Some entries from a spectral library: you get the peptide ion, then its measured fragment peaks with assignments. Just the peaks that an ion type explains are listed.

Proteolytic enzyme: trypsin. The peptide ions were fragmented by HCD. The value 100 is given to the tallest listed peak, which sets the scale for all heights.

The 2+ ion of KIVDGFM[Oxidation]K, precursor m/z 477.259
84.080 37 imm. K-NH3
120.079 5 imm. F
129.101 100 y1-H2O
147.111 15 y1
242.186 10 b2
294.146 8 y2
341.258 7 b3
445.260 19 p-CH4SO^2
468.744 13 p-NH3^2
498.242 15 y4
549.264 23 y5-CH4SO
613.262 44 y5
648.334 43 y6-CH4SO
660.380 7 b6
694.319 7 y6-H2O
712.334 56 y6
761.416 22 y7-CH4SO
825.411 20 y7
Posterior probability: 0.99